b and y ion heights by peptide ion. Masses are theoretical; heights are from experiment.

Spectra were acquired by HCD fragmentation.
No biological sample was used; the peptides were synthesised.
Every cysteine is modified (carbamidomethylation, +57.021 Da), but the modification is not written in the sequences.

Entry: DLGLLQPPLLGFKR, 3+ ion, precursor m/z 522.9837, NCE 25
175.119[20] y1
229.118[220] b2
286.140[360] b3
399.224[190] b4
415.766[30] y7^2
464.292[1000] y8^2
507.304[40] y4
512.308[70] b5
528.322[120] y9^2
584.864[380] y10^2
620.388[20] y5
640.366[30] b6
641.406[80] y11^2
669.916[850] y12^2
830.525[50] y7
927.577[380] y8
1055.636[20] y9

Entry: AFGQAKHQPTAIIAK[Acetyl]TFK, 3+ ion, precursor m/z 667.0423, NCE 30
147.113[360] y1
219.113[510] b2
276.134[70] b3
294.181[210] y2
395.229[220] y3
404.193[70] b4
434.725[530] b8^2
475.230[70] b5
483.251[50] b9^2
533.775[210] b10^2
565.334[250] y4
566.342[480] y10^2
569.294[390] b11^2
603.325[60] b6
625.836[260] b12^2
636.372[690] y5
682.378[50] b13^2
698.901[170] y12^2
717.896[50] b14^2
740.384[130] b7
749.456[940] y6
762.948[160] y13^2
798.467[170] y14^2
802.949[40] b15^2
853.473[50] b16^2
862.540[510] y7
868.442[670] b8
891.007[1000] y16^2
933.577[650] y8
1034.625[260] y9
1131.677[860] y10
1259.736[60] y11
1396.795[60] y12

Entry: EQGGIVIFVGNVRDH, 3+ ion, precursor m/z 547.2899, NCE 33
156.077[260] y1
258.108[110] b2
271.104[70] y2
320.662[30] y5^2
349.172[140] y6^2
372.151[20] b4
398.707[260] y7^2
427.205[90] y3
472.241[500] y8^2
485.235[40] b5
526.273[70] y4
528.783[330] y9^2
578.317[210] y10^2
584.304[70] b6
634.859[20] y11^2
640.316[130] y5
663.370[20] y12^2
691.881[70] y13^2
697.338[1000] y6
796.406[530] y7
943.474[590] y8
1000.546[10] b10
1056.558[180] y9
1155.627[20] y10

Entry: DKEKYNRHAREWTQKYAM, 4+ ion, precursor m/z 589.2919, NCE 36
150.058[1000] y1
221.095[560] y2
244.129[180] b2
373.172[150] b3
384.159[40] y3
433.562[20] b10^3
467.741[40] b7^2
474.231[20] y11^3
476.576[20] b11^3
501.267[70] b4
526.265[20] y12^3
536.270[50] b8^2
538.603[10] b12^3
564.279[40] y13^3
571.789[10] b9^2
572.285[60] b13^3
614.971[170] b14^3
618.634[70] y14^3
640.312[50] y5
642.314[20] y10^2
649.839[20] b10^2
657.670[300] b15^3
661.332[210] y15^3
704.346[310] y16^3
710.843[30] y11^2
712.024[120] b16^3
714.361[60] b11^2
735.703[90] b17^3
778.373[50] b6
857.924[20] b13^2
921.953[190] b14^2
934.474[20] b7
986.001[100] b15^2

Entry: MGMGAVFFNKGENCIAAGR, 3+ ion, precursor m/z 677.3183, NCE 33
175.119[100] y1
189.069[420] b2
232.140[120] y2
303.178[120] y3
320.110[60] b3
374.215[350] y4
377.131[60] b4
448.168[80] b5
487.299[110] y5
538.269[180] y10^2
595.291[220] y11^2
647.329[180] y6
668.825[310] y12^2
742.359[640] y13^2
761.372[220] y7
791.893[260] y14^2
827.412[140] y15^2
855.923[390] y16^2
890.415[170] y8
921.443[90] y17^2
947.436[1000] y9
949.954[240] y18^2
1075.531[240] y10
1189.574[230] y11
1336.643[140] y12
1483.711[70] y13

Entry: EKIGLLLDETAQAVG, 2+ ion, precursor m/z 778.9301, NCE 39
175.108[1000] y2
246.145[121] y3
258.145[707] b2
371.229[983] b3
428.250[241] b4
541.334[362] b5
556.814[69] b10^2
654.419[448] b6
767.503[259] b7
882.529[396] b8
1011.572[276] b9
1112.620[241] b10
1129.610[52] y11
1183.657[276] b11
1311.715[52] b12

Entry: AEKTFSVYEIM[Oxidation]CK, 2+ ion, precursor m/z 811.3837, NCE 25
147.113[80] y1
201.087[120] b2
307.143[270] y2
329.182[410] b3
430.230[560] b4
454.179[430] y3
567.263[410] y4
577.298[450] b5
664.330[190] b6
696.305[450] y5
711.344[1000] y11^2
763.398[400] b7
775.865[110] y12^2
859.369[920] y6
926.462[110] b8
958.437[270] y7
1045.469[920] y8
1055.504[150] b9
1168.589[80] b10
1192.538[680] y9
1293.585[860] y10
1421.680[50] y11

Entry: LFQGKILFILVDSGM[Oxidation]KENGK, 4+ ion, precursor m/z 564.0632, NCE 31
147.113[120] y1
204.134[90] y2
261.160[660] b2
318.177[110] y3
344.213[50] b6^2
389.218[70] b3
390.189[30] y7^2
400.755[70] b7^2
433.705[450] y8^2
446.240[70] b4
447.220[100] y4
474.289[70] b8^2
491.219[390] y9^2
530.831[30] b9^2
540.753[730] y10^2
574.335[180] b5
575.315[100] y5
597.295[1000] y11^2
622.345[200] y17^3
653.837[360] y12^2
665.031[100] y18^3
687.419[490] b6
714.054[130] y19^3
727.371[380] y13^2
779.372[170] y7
783.913[140] y14^2
800.503[370] b7
840.455[130] y15^2
866.404[270] y8
933.014[80] y17^2
947.571[400] b8
981.431[590] y9
1060.655[130] b9
1080.499[240] y10
1193.583[140] y11

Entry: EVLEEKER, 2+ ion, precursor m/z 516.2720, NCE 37
175.119[450] y1
229.118[310] b2
304.162[130] y2
342.202[20] b3
345.674[30] y5^2
402.217[280] y6^2
432.257[330] y3
451.751[20] y7^2
561.299[700] y4
690.342[930] y5
803.426[1000] y6
902.494[30] y7

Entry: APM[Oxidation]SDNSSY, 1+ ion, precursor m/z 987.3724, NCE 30
169.097[400] b2
316.133[310] b3
403.165[430] b4
518.192[1000] b5
632.234[600] b6
719.266[300] b7
806.299[180] b8
819.283[190] y7
916.335[880] y8

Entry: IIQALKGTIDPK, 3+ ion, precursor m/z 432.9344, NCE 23
147.113[30] y1
227.175[220] b2
244.166[1000] y2
355.234[60] b3
426.271[40] b4
471.785[80] y9^2
472.277[40] y4
535.814[590] y10^2
539.355[10] b5
592.356[290] y11^2
630.346[40] y6
758.441[10] y7
825.519[20] b8
871.525[10] y8
942.562[10] y9